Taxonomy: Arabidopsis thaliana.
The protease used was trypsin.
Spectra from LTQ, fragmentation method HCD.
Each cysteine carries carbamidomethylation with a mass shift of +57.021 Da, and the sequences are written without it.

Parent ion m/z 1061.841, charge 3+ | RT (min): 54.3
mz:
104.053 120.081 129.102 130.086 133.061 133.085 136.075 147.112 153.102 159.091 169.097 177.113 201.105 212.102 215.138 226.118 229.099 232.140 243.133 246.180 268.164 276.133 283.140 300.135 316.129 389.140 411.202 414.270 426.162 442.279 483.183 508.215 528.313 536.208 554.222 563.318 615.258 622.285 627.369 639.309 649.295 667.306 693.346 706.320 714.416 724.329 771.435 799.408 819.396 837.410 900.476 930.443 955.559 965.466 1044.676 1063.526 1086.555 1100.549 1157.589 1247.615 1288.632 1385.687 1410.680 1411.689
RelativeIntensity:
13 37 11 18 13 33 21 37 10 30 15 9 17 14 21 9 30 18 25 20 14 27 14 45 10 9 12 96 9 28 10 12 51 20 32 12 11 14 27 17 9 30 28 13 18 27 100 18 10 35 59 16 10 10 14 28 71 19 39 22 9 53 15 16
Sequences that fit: {"AGFYDIGIGAGLESMTTNPMAWEGSVNPAVK": "99%"}
Modifications: none
Elemental formula: C141H215N35O45S2
Calculated monoisotopic mass: 3182.5053 Da
Species: Arabidopsis thaliana
Precursor neutral mass: 3182.501 Da
Annotated peaks: 104.053 imm(M) | 120.081 imm(F) | 129.102 y1-H2O | 130.086 y1-NH3 | 136.075 imm(Y) | 147.112 y1 | 159.091 imm(W) | 169.097 internal PA | 201.105 internal PM-CO | 212.102 internal NP | 215.138 internal LE-CO | 229.099 internal PM | 243.133 internal LE | 246.180 y2 | 268.164 internal PAV | 276.133 b3 | 283.140 internal NPA | 300.135 internal PMA | 316.129 internal WE | 414.270 y4 | 426.162 internal FYD | 483.183 internal GFYD | 528.313 y5 | 536.208 b5-H2O | 554.222 b5 | 615.258 internal PMAWE | 639.309 a6 | 649.295 b6-H2O | 667.306 b6 | 693.346 y13(2+) | 706.320 b7-H2O | 714.416 y7 | 724.329 b7 | 771.435 y8 | 819.396 b8-H2O | 837.410 b8 | 900.476 y9 | 965.466 b10 | 1086.555 y10 | 1157.589 y11 | 1288.632 y12 | 1385.687 y13